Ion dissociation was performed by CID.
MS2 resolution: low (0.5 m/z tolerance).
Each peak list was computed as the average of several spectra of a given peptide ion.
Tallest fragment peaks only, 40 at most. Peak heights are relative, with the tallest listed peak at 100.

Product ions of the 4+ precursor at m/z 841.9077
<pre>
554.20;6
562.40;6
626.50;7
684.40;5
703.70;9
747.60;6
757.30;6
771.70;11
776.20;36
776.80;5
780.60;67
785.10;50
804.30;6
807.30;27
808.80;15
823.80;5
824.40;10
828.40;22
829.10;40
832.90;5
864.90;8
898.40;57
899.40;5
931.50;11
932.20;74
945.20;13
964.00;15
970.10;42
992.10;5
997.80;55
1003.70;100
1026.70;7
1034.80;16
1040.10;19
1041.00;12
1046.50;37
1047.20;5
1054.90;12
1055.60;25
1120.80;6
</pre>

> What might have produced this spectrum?
DLQTNTPIELMGYC(+57.02)DQSFKPQTLQFPHR
Assignment confidence: confident

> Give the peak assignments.
684.40 y5 | 898.40 y7 | 562.40 y9^2+ | 626.50 y10^2+ | 864.90 y14^2+ | 945.20 y15^2+ | 1054.90 y17^2+ | 703.70 y17^3+ | 1120.80 y18^2+ | 747.60 y18^3+ | 785.10 y19^3+ | 828.40 y20^3+ | 970.10 y24^3+ | 1003.70 y25^3+ | 1046.50 y26^3+ | 554.20 b5-H2O | 931.50 b16-H2O^2+ | 899.40 y7 isotope

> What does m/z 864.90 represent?
The annotation at m/z 864.90 is y14^2+, which stands for the last 14 residues (DQSFKPQTLQFPHR), charge 2+.

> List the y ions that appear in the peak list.
y5, y7, y9, y10, y14, y15, y17, y18, y19, y20, y24, y25 and y26.

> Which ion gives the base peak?
The ion y25^3+ gives the peak at m/z 1003.70; it corresponds to the last 25 residues (TNTPIELMGYCDQSFKPQTLQFPHR), charge 3+.